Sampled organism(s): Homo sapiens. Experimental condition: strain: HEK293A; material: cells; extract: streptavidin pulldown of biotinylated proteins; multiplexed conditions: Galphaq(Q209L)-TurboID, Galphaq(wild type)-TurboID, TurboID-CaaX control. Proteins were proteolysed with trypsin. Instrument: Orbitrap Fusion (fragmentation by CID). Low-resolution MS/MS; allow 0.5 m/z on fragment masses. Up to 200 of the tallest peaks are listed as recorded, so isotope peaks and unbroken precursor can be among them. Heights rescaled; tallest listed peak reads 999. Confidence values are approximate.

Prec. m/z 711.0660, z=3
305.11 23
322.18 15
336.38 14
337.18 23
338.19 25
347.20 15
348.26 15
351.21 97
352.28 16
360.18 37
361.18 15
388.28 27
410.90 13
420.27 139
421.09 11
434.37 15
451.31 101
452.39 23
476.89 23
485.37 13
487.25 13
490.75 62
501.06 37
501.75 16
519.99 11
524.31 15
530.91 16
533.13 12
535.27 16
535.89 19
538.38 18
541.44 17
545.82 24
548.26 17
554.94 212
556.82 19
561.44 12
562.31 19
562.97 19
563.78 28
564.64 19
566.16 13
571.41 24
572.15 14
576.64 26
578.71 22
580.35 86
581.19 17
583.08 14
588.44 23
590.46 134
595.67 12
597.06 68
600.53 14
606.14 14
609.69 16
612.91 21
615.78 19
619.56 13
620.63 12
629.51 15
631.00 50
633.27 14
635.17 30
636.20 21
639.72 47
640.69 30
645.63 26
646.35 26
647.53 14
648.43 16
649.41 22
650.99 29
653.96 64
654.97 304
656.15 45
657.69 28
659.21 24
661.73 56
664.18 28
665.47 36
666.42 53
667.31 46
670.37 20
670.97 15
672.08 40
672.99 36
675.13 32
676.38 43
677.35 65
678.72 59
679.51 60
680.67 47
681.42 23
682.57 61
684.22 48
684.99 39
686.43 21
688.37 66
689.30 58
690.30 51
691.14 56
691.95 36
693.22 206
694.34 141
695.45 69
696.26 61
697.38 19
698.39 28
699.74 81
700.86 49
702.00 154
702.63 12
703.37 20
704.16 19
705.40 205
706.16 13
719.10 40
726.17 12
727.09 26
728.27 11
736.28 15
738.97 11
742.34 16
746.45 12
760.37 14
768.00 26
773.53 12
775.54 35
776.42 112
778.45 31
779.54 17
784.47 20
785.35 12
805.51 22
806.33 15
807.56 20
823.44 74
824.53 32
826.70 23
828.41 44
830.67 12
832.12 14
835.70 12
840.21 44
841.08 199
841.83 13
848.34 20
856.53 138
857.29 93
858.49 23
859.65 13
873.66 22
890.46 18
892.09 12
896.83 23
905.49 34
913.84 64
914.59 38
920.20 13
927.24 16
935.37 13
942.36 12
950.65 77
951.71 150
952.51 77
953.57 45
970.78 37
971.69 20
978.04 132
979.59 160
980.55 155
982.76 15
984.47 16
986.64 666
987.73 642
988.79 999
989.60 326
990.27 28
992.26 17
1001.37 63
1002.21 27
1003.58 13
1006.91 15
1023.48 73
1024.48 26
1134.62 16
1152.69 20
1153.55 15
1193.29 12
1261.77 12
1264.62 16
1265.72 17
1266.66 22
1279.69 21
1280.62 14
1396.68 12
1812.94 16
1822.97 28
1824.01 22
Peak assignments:
451.31 y1 +K[TMTpro]
580.35 y2 +E
823.44 y4 +EN
476.89 y5 2+ +E
1023.48 y6 +A
1279.69 y8 +QQ
856.53 y9 2+ +K[TMTpro]
420.27 b1 +[TMTpro]-D
554.94 b4 2+ +K[TMTpro]QQ
590.46 b5 2+ +A
654.97 b6 2+ +E
776.42 b8 2+ +EN
841.08 b9 2+ +E
676.38 y3-H2O
677.35 y3-NH3
705.40 precursor-H2O 3+
421.09 b1 13C
452.39 y1 13C
581.19 y2 13C
1024.48 y6 13C
1280.62 y8 13C
Peptide call: [TMTpro]-DK[TMTpro]QQAEENEK[TMTpro] (high, 99%)
Mods: a TMTpro tag on the N-terminus, a TMTpro tag on K2 and a TMTpro tag on K10 | Explained intensity: 20% | Backbone bonds with an ion: 7 of 9 | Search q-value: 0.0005 | Protein match: Raftlin (RFTN1, Q14699) | Protein positions: 470-479